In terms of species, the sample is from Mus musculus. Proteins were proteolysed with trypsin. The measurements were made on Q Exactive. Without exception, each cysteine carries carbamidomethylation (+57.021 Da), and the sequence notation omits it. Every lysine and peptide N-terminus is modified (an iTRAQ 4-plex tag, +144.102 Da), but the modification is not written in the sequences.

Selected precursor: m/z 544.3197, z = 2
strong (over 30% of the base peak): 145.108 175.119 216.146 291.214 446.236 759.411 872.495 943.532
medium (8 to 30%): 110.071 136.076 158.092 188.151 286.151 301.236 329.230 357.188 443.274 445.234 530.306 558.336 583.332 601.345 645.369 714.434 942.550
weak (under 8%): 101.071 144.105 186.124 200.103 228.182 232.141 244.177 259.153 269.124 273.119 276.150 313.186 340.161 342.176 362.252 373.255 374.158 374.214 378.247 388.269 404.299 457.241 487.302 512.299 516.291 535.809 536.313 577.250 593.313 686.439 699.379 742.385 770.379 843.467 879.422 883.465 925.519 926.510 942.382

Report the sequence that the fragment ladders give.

The precursor, m/z 544.3197 with charge state 2+, has neutral mass 1086.625 Da.

y ladder, starting at 19.018 for water plus a proton, read from the C-terminus:
y1 175.119: +156.101 = R
y3 374.214: +199.095 = possibly A + Q (order not shown)
y4 487.302: +113.088 = L/I
y5 558.336: +71.034 = A
y6 645.369: +87.033 = S
y7 759.411: +114.042 = N
y8 872.495: +113.084 = L/I
Last y -> MH+ (whole peptide): 215.14 = A with the terminal +144.10

b ions: N-terminus first, starting mass one proton (1.007):
b1 216.146: +215.139 = A with the terminal +144.10
b2 329.230: +113.084 = L/I
b3 443.274: +114.044 = N
b4 530.306: +87.032 = S
b5 601.345: +71.039 = A
b6 714.434: +113.089 = L/I
From: last b ion; to: whole peptide (MH+ - H2O); difference: 355.19 = residues left unassigned

These singly charged ions give only part of the sequence: ALNSAL<gap 199.095>R. Leu and Ile weigh the same, so both are written L.

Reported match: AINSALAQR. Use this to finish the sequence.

The gap of 199.095 is AQ, calculated 199.096.
The peptide's calculated mass is 1086.627 Da.

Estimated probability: 0.99
Peak annotations: 101.071 imm(Q) | 145.108 intact tag | 158.092 y1-NH3+ | 175.119 y1+ | 188.151 a1+ | 200.103 internal AQ | 216.146 b1+ | 273.119 internal NSA | 286.151 y2-NH3+ | 301.236 a2+ | 313.186 internal LAQ | 329.230 b2+ | 357.188 y3-NH3+ | 374.214 y3+ | 443.274 b3+ | 487.302 y4+ | 512.299 b4-H2O+ | 530.306 b4+ | 535.809 prec-NH3++ | 536.313 prec-NH3++ isotope | 558.336 y5+ | 583.332 b5-H2O+ | 601.345 b5+ | 645.369 y6+ | 714.434 b6+ | 742.385 y7-NH3+ | 759.411 y7+ | 872.495 y8+